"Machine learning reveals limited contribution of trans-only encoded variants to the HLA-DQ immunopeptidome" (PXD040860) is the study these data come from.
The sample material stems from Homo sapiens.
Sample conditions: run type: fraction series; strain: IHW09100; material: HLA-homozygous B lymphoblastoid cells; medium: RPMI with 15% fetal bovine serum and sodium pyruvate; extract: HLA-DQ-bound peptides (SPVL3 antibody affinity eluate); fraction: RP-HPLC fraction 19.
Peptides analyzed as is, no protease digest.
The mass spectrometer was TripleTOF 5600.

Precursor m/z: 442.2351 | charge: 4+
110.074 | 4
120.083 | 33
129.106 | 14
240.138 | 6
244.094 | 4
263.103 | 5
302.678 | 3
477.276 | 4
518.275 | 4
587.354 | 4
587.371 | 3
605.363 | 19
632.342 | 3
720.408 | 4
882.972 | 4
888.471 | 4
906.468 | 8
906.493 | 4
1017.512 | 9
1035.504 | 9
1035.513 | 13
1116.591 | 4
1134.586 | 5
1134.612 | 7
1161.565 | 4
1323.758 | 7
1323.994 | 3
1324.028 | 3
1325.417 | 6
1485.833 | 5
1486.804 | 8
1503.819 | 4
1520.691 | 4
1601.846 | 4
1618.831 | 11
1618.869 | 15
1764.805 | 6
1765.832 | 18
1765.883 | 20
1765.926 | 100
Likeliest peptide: FDQKIVEWDSRKSK - high, 99%
Mods: none; Theoretical neutral mass: 1764.9159 Da; Error: -2.6 ppm; Intensity explained: 64%; Cleavages seen: 7 of 13; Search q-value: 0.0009; Protein match: CD48 antigen (CD48, P09326); Position in protein: 62-75; Species: Homo sapiens; Precursor neutral mass: 1764.911 Da
Labelled peaks:
- 1765.926: parent
- 120.083: Imm-F
- 605.363: y5
- 1618.869: y13
- 1035.513: y8
- 1017.512: y8-H2O
- 906.468: y7
- 1486.804: y12-NH3
- 263.103: b2
- 1134.586: y9
- 1485.833: y12-H2O
- 518.275: y8^2
- 888.471: y7-H2O
- 587.354: y5-H2O
- 1116.591: y9-H2O
- 1503.819: y12
- 1601.846: b13-H2O
- 720.408: y6
- 1161.565: b9
- 632.342: b5